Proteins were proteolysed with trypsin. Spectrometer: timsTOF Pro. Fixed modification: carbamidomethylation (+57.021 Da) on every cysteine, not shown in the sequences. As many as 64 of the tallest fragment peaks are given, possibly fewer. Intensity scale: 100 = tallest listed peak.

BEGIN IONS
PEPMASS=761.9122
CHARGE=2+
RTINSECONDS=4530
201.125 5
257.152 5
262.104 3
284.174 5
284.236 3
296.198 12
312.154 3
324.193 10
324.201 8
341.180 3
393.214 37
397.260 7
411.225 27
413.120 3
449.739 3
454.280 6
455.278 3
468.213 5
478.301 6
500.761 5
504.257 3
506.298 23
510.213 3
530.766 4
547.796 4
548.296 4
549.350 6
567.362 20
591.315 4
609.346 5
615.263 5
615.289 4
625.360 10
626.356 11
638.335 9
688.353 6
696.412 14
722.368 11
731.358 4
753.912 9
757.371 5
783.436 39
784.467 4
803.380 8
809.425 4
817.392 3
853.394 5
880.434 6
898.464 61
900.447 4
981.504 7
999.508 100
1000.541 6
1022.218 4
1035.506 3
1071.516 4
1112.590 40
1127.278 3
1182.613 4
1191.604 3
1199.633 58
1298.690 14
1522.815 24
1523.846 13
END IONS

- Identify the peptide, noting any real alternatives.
  [Gln->pyro-Glu]-QLVSLTDSELGLHK
Chance of being right: 99%
Could also be: -

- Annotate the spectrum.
  201.125  int SL
284.174  y2
296.198  a3
324.193  b3
393.214  b4-H2O
397.260  y3
411.225  b4
449.739  y8^2
454.280  y4
506.298  b5-H2O
547.796  y10-H2O^2
548.296  y10-NH3^2
567.362  y5
591.315  y11-H2O^2
625.360  b6
696.412  y6
722.368  b7-H2O
783.436  y7
898.464  y8
981.504  y9-H2O
999.508  y9
1112.590  y10
1182.613  y11-NH3
1199.633  y11
1298.690  y12
1522.815  prec

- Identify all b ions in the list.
  b3, b4 and b6.